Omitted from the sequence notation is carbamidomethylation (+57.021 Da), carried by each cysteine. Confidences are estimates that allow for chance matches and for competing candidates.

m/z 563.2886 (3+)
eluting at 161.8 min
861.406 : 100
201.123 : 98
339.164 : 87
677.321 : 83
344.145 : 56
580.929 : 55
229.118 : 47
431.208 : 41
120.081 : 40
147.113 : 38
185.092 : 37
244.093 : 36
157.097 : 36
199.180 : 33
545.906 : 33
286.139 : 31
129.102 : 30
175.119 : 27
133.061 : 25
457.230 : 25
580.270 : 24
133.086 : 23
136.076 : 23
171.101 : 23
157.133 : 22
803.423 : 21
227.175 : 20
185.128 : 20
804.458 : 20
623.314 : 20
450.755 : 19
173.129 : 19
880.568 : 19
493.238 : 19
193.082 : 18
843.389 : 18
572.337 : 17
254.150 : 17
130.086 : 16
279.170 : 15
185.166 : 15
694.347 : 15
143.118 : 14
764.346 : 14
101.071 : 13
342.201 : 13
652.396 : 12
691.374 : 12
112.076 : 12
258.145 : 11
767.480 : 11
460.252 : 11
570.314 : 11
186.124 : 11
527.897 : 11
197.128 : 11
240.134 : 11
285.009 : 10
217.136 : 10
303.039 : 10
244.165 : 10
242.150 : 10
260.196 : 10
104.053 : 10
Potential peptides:
1. DLDLLASVPSPSSSGSR: 99%
Molecular formula: C70H118N20O28; Mass error: +0.9 ppm; Explained intensity: 42%; Taxon: Homo sapiens; Neutral mass: 1686.844 Da; Stretches of unproven order: D1-L2, A6-V8, S13-S16
Peak identities: {"y9": 861.406, "a2": 201.123, "y7++": 339.164, "y7": 677.321, "b3": 344.145, "b2": 229.118, "y9++": 431.208, "y1": 175.119, "b4": 457.230, "y6": 580.270, "y5": 493.238, "y9-H2O": 843.389, "y8": 764.346, "int(LDL)": 342.201, "int(ASV)": 258.145, "b5": 570.314, "int(ASV-H2O)": 240.134}

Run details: This sample is of Homo sapiens origin. Conditions of this sample: material: colorectal tissue, microdissected cells (FFPE); clinical group: adenoma. The enzyme used for digestion was trypsin. Peptides were fragmented with HCD.